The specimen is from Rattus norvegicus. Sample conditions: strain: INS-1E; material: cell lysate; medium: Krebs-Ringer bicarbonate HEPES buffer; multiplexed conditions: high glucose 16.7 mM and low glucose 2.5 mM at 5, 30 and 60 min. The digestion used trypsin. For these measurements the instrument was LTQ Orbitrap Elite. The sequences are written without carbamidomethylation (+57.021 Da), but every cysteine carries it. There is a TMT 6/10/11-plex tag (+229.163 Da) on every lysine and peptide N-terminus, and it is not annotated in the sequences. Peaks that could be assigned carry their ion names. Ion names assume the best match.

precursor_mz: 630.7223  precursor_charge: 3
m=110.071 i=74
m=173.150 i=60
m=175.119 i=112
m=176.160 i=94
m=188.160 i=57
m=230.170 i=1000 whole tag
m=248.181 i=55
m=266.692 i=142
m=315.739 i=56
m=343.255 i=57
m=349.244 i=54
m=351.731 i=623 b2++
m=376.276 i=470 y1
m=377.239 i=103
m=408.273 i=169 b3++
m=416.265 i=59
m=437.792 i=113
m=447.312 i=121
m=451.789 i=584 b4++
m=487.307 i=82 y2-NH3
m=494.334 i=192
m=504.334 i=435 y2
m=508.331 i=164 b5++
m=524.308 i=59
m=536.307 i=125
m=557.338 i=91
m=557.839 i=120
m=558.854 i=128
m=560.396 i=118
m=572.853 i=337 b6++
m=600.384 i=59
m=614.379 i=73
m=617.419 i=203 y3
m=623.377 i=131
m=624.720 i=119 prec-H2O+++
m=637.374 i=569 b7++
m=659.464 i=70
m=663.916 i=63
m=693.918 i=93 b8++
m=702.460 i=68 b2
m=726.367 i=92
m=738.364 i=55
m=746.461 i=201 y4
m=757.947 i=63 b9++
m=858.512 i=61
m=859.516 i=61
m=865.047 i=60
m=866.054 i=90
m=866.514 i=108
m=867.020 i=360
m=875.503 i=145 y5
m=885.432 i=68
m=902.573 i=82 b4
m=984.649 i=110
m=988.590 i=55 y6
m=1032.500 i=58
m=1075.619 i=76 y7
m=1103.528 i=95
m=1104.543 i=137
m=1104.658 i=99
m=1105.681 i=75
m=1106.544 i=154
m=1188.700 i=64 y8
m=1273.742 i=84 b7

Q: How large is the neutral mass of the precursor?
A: 1889.145 Da, obtained as 3 × (m/z − 1.00728).

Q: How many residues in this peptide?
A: 10 amino acid residues.

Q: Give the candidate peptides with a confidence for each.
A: KDLSLEEIQK
Conf.: almost certain, 99%

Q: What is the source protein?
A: Stathmin (Stmn1, P13668), residues 43 to 52 (shared; other genes: 4).